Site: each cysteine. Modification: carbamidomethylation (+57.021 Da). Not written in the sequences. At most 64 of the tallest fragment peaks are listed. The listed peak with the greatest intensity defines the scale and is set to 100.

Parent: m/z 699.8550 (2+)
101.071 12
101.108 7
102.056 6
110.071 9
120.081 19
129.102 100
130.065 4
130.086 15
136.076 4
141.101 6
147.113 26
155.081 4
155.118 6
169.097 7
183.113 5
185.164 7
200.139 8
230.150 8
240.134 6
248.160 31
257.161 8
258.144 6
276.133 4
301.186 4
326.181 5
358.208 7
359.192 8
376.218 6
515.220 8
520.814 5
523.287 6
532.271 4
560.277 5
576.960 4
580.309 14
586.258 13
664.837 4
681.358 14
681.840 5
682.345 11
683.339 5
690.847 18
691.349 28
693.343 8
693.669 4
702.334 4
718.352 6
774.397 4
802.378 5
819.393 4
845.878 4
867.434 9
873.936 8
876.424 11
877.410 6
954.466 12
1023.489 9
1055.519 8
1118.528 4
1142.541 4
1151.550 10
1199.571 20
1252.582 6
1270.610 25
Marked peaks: 101.071 (imm(Q)) | 101.108 (a1+) | 120.081 (imm(F)) | 129.102 (y1-H2O+) | 130.086 (y1-NH3+) | 147.113 (y1+) | 183.113 (b2-NH3+) | 200.139 (b2+) | 230.150 (y2-H2O+) | 240.134 (b3-NH3+) | 248.160 (y2+) | 257.161 (b3+) | 276.133 (int. FQ) | 326.181 (b4-H2O+) | 358.208 (y3-H2O+) | 359.192 (y3-NH3+) | 376.218 (y3+) | 523.287 (y4+) | 532.271 (b6+) | 580.309 (y5+) | 681.358 (y6+) | 690.847 (prec-H2O++) | 691.349 (prec-H2O++ M+1) | 718.352 (b7+) | 802.378 (b8-NH3+) | 819.393 (b8+) | 867.434 (y7+) | 876.424 (b9+) | 954.466 (y8+) | 1023.489 (b10+) | 1055.519 (y9+) | 1142.541 (y10+) | 1151.550 (b11+) | 1199.571 (y11+) | 1252.582 (b12+) | 1270.610 (y12+)
Candidate sequences:
- KAGSTSWTGFQTK [high]
Modified residues: none | Molecular formula: C62H95N17O20 | Monoisotopic mass: 1397.6939 Da | Source protein: RNA-binding protein 28 (RBM28, Q9NW13) | Organism: Homo sapiens

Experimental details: Organism: Homo sapiens. Recorded for this sample: method: label-free. The protease used was trypsin. The peptide ions were fragmented by HCD.